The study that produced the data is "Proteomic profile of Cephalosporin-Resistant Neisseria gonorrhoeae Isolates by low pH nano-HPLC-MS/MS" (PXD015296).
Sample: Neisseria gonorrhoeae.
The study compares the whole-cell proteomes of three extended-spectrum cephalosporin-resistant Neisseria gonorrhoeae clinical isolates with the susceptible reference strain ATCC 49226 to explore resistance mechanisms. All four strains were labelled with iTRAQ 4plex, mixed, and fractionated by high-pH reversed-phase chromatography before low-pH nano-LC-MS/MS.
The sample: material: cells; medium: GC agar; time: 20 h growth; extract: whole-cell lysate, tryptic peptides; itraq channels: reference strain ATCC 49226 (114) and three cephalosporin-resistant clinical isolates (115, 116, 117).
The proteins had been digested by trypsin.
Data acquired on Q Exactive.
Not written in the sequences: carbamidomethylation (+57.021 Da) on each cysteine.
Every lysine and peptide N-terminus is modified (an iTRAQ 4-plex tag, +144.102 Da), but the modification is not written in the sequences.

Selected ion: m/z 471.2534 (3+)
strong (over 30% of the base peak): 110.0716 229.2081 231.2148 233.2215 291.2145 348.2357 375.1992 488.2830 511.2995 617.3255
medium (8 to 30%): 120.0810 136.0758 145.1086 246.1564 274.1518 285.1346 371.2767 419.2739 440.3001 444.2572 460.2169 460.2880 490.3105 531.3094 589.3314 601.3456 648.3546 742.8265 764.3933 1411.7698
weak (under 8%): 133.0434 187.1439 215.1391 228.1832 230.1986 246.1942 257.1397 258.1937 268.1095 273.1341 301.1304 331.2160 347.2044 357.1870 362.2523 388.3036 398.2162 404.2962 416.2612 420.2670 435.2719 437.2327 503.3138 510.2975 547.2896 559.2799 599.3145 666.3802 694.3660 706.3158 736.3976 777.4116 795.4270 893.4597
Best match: ETLEFHYGK
Assignment confidence: near certain, 99%
Mods: only the fixed ones
Formula: C60[13C]6H98N14[15N]2O18
Calculated mass: 1410.7387 Da
Precursor mass error: -0.2 ppm
Backbone bonds with an ion: 8 of 8
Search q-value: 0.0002
Order not fixed by the main ion series: none
Fragment annotation: y(3) (511.2995) | b(4) (617.3255) | immonium H (110.0716) | y(2) (348.2357) | y(1) (291.2145) | b(3) (488.2830) | b(2) (375.1992) | immonium Y (136.0758) | intact tag (145.1086) | b(5) (764.3933) | immonium F (120.0810) | y(4) (648.3546) | b(1) (274.1518) | a(3) (460.2880) | a(4) (589.3314) | a(1) (246.1564) | FH internal (285.1346) | a(5) (736.3976) | HY-CO internal (273.1341) | TL-CO internal (187.1439) | b(2)-H2O (357.1870) | HY internal (301.1304) | FH-CO internal (257.1397) | y(5)++ (398.2162) | a(2) (347.2044) | b(4)-H2O (599.3145) | TL internal (215.1391) | y(5) (795.4270)